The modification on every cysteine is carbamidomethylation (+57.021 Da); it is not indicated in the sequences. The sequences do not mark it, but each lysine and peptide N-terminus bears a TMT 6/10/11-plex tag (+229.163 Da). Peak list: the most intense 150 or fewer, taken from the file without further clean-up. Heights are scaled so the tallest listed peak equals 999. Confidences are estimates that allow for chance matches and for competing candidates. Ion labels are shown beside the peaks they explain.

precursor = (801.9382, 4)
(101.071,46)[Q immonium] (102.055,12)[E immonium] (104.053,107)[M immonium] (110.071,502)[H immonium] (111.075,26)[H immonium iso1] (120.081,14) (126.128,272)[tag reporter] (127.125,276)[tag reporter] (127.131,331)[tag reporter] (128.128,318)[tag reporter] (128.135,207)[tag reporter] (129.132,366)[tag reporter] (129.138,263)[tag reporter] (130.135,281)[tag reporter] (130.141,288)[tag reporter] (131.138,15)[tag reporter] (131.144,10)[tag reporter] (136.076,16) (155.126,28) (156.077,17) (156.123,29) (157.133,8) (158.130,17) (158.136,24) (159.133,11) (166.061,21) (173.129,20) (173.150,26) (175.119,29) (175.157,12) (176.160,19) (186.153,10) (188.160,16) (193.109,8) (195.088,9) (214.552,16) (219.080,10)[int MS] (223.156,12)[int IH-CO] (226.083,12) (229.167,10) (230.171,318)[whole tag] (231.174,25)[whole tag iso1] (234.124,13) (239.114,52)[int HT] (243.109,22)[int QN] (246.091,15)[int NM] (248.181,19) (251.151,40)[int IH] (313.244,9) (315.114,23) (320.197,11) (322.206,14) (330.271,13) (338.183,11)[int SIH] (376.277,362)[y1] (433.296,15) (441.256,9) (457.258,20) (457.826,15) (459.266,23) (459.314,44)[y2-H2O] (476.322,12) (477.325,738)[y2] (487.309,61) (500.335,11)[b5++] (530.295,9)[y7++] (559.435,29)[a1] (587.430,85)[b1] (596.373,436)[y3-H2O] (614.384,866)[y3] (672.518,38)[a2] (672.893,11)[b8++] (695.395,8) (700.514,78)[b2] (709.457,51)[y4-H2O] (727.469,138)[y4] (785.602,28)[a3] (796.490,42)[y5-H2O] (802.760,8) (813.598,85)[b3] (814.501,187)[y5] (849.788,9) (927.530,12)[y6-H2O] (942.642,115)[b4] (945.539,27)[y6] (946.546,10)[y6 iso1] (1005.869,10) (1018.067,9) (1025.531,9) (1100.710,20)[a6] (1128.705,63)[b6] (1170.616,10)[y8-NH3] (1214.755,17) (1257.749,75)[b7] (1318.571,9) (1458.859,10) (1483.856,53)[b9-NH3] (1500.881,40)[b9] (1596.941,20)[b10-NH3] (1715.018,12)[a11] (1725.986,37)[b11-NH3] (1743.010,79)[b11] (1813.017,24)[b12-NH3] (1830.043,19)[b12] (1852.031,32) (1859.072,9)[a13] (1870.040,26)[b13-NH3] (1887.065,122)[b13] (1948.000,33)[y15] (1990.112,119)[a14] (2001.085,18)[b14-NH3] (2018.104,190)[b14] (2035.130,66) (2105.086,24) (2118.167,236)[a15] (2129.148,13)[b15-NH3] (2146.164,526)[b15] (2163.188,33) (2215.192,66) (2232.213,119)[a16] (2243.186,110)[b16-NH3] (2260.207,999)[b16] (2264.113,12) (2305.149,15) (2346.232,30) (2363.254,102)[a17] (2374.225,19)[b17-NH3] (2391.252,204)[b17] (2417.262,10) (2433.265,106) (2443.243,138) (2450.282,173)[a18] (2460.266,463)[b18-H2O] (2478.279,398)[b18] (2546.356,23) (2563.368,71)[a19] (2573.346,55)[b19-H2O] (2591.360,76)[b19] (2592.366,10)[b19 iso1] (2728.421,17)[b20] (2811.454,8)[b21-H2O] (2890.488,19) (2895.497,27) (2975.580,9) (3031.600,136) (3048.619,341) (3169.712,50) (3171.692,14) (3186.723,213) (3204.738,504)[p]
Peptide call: KLLEGEESRLESGMQNMSIHTK
Estimated probability: 0.99
Next best: n/a
Theoretical neutral mass: 3203.7251 Da; Explained intensity: 86%; Bond coverage: 20 of 21; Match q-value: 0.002

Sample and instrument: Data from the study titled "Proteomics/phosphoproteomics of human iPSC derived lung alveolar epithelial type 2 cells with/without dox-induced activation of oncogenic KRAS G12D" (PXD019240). The material is from Homo sapiens. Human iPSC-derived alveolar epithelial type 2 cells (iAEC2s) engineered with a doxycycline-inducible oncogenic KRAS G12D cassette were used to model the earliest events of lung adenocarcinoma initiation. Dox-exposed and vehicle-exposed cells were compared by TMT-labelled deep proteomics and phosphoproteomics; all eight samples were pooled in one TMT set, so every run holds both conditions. Sample details: strain: iPSC line with NKX2-1 GFP and SFTPC tdTomato reporters; material: iPSC-derived alveolar epithelial type 2 cells; genotype: doxycycline-inducible KRAS G12D in AAVS1; extract: whole proteome; tmt mix: doxycycline vs vehicle. Digest: trypsin. The experiment used Q Exactive HF-X as its mass spectrometer. These are deconvoluted peaks, so an ion of higher charge, the precursor included, can appear at its 1+ m/z.